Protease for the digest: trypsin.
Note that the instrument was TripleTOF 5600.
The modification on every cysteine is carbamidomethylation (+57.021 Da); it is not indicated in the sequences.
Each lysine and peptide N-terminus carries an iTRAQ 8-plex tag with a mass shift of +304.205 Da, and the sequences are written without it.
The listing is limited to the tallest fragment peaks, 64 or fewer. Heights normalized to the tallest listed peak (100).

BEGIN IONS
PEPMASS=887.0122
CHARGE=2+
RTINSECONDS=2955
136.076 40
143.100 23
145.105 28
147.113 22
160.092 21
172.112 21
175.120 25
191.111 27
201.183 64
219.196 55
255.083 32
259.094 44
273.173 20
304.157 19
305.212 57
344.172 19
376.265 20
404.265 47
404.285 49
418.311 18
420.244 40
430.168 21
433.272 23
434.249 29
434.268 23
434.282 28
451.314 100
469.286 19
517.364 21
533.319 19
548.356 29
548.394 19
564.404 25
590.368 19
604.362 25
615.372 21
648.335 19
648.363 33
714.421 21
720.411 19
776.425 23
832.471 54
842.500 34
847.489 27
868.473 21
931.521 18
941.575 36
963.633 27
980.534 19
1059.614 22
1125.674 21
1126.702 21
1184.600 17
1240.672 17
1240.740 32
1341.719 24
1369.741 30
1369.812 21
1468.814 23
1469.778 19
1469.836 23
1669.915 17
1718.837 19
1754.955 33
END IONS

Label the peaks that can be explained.
y1 (175.120), y6 (714.421), y7 (842.500), y10 (1125.674), y12 (1369.741), b1 (404.285), b2 (533.319), b3 (648.363), b5 (832.471), b7 (1059.614), whole tag (305.212)

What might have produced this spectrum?
VEDAIVQVLAQQR (very high, 99%)

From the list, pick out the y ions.
y1, y6, y7, y10 and y12.

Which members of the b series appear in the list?
b1, b2, b3, b5 and b7.

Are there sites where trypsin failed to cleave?
There are none.